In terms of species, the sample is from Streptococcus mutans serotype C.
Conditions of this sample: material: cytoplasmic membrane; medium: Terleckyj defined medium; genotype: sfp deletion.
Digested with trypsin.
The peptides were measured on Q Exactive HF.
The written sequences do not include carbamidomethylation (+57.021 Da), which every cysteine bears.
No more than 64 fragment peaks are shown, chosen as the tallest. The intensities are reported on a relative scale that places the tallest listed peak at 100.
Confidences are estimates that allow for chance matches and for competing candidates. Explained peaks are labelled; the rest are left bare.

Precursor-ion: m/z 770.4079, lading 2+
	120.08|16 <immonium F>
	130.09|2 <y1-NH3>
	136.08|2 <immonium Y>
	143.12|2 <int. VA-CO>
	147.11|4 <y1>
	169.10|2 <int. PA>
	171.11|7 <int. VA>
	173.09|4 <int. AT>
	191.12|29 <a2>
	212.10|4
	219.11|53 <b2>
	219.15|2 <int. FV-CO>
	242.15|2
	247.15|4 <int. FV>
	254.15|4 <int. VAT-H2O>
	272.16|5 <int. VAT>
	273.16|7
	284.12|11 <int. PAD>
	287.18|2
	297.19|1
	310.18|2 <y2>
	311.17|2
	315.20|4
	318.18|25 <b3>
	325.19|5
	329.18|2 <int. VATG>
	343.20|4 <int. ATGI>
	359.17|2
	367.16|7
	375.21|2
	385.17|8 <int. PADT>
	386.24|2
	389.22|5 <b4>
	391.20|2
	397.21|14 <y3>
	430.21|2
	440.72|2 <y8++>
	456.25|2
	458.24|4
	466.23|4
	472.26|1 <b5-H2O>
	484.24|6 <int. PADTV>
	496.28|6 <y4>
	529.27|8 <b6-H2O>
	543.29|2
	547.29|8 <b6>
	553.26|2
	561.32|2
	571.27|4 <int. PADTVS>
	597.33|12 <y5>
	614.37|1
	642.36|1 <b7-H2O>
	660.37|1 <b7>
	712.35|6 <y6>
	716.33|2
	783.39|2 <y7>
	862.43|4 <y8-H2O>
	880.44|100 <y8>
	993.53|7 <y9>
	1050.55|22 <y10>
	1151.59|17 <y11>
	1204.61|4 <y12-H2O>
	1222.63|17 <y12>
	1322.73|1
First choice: AFVATGIPADTVSYK, almost certain, 99%
Error: +2.1 ppm
Bonds covered: 13 of 14
Protein: Malolactic enzyme (IGS65_008360, A0AAX1K1Q5)
Location: 423-437
Measured neutral mass: 1538.801 Da